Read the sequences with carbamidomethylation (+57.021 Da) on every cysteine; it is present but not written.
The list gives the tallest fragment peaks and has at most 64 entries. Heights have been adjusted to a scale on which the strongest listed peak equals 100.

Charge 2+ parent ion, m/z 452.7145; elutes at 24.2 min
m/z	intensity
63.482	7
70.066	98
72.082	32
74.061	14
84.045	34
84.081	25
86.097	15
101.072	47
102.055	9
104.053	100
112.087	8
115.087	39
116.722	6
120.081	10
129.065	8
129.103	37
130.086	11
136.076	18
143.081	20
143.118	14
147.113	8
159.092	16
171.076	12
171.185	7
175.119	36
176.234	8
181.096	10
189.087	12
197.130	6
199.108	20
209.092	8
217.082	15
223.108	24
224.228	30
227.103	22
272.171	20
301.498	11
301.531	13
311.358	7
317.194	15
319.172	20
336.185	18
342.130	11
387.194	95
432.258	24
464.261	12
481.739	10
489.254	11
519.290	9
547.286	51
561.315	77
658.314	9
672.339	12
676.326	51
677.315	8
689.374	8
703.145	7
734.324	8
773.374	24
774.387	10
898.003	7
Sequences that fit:
1. MPEDLSGR (firm)
Modified residues: none | Calculated monoisotopic mass: 903.4120 Da | Explained intensity: 44% | Cleavages seen: 6 of 7 | Source protein: Uracil phosphoribosyltransferase (upp, A0ABY6IB11) | Location: 117-124 | Organism: Streptomyces peucetius | Observed mass: 903.414 Da | Order not fixed by the main ion series: S6-G7
Matched peaks: y(1) at 175.119, y(3) at 319.172, y(4) at 432.258, y(5) at 547.286, y(6) at 676.326, y(7) at 773.374, y(7)²⁺ at 387.194, y(6)-H2O at 658.314, int PED at 342.130, imm P at 70.066, imm E-H2O at 84.045, imm L/I at 86.097, imm E at 102.055, imm M at 104.053, imm R-NH3 at 112.087

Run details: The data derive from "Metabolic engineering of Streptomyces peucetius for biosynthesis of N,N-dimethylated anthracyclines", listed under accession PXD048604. Organism(s): Streptomyces peucetius subsp. caesius. Peptides were generated by digestion with trypsin. The mass spectrometer used was Q Exactive HF, with HCD as the fragmentation method.